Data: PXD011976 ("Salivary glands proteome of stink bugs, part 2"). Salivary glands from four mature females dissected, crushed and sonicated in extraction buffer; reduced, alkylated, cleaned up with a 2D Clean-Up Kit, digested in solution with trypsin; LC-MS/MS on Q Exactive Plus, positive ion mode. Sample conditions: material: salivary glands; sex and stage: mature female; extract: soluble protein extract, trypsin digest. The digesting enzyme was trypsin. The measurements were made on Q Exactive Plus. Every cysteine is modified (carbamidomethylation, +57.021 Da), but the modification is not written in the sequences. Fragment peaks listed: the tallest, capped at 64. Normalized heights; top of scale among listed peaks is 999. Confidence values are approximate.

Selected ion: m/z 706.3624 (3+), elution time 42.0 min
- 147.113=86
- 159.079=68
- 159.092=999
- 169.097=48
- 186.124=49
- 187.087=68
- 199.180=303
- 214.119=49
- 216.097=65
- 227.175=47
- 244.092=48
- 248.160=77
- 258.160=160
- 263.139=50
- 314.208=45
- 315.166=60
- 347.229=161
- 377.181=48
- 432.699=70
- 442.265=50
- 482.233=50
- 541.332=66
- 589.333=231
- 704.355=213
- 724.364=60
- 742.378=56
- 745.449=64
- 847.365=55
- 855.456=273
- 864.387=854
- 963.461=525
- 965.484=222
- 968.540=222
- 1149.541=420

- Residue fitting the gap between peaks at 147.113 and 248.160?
  Here the gap is 101.047, a match for threonine (T) with its residue mass of 101.048.

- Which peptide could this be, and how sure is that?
  LISQVADQIWVCDNGAVTK
Posterior probability: 99%

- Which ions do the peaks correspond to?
  147.113 → y1+
159.092 → imm W
199.180 → a2+
216.097 → internal SQ
227.175 → b2+
244.092 → internal DQ
248.160 → y2+
314.208 → b3+
315.166 → internal SQV
347.229 → y3+
432.699 → y8++
442.265 → b4+
482.233 → y9++
541.332 → b5+
589.333 → y6+
704.355 → y7+
847.365 → y8-NH3+
855.456 → b8+
864.387 → y8+
963.461 → y9+
968.540 → b9+
1149.541 → y10+